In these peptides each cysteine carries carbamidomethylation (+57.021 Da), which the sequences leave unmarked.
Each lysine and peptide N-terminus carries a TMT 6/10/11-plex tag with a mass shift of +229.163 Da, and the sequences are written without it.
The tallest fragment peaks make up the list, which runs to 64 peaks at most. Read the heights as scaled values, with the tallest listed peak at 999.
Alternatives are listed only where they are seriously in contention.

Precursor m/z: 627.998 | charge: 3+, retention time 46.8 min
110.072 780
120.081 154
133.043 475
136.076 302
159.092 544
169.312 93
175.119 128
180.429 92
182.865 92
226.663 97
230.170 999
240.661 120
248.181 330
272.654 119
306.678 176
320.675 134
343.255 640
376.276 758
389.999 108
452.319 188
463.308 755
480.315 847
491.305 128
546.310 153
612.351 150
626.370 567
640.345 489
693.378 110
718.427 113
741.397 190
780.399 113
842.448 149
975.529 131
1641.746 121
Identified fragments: 376.276 is y_1 +K | 463.308 is y_2 +S | 626.370 is y_3 +Y | 741.397 is y_4 +D | 842.448 is y_5 +T | 343.255 is b_1 +L | 480.315 is b_2 +H | 240.661 is b_2^2+ | 640.345 is b_3 +C | 320.675 is b_3^2+ | 452.319 is a_2 | 612.351 is a_3 | 110.072 is H immonium | 133.043 is C(cam) immonium | 136.076 is Y immonium | 159.092 is W immonium | 230.170 is whole tag
Shortlist: {"LHCWTLTDYSK": 0.99}
Modifications: only the fixed ones; Formula: C80[13C]8H134N18[15N]2O23S; Monoisotopic mass: 1880.9861 Da; Backbone bonds with an ion: 8 of 10; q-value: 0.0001; Source protein: glycogenin glucosyltransferase (gyg1a, Q803Q1); Protein positions: 87-97; Organism: Danio rerio; Measured neutral mass: 1880.972 Da

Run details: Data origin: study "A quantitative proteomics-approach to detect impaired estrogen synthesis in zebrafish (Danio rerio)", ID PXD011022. The sample originates from Danio rerio. Experimental condition: material: liver; time: 21 days exposure. The protease here was trypsin. The instrument was Q Exactive.